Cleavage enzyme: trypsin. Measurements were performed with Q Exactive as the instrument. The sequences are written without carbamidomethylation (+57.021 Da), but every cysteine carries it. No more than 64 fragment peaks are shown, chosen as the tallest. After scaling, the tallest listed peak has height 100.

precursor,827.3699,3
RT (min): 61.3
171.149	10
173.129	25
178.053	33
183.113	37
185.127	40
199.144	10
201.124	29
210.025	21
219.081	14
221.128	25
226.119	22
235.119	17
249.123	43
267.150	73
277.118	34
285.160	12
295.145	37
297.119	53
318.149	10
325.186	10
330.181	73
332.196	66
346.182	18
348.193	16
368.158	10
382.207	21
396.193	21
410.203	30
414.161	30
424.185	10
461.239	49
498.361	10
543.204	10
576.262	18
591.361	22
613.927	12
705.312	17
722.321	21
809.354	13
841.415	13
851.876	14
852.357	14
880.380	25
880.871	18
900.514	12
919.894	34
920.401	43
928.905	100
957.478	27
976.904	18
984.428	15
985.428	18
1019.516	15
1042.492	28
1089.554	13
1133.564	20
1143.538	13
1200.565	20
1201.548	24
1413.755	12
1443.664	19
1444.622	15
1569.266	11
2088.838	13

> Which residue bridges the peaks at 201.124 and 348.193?
The separation is 147.069, consistent with phenylalanine (F) at residue mass 147.068.

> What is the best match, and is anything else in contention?
VTFFEPGSGDENGTSNK[+8.0142]EDEFR[+10.0083], probability 0.99

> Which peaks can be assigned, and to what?
ion	m/z
a2	173.129
b2-18	183.113
y1	185.127
b2	201.124
internal TF-28	221.128
internal TF	249.123
internal FF-28	267.150
internal FE	277.118
internal FF	295.145
b3-18	330.181
y2	332.196
b3	348.193
internal TFF	396.193
internal PGSGD	414.161
internal FFE	424.185
y3	461.239
internal PGSGDE	543.204
y4	576.262
y5	705.312
y12^2	722.321
y6	841.415
y15^2	851.876
y16^2	880.380
y17-18^2	919.894
y17-17^2	920.401
y17^2	928.905
y18-18^2	984.428
y8	1042.492
y9	1143.538
y10	1200.565
y12	1443.664

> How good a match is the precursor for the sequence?
Theoretical m/z = 827.3704, thus error = -0.6 ppm.

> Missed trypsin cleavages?
No missed sites.

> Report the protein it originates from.
Double-stranded RNA-binding protein Staufen homolog 1 (STAU1, O95793), residues 383 to 404.

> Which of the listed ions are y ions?
y1, y2, y3, y4, y5, y6, y8, y9, y10, y12, y15, y16 and y17.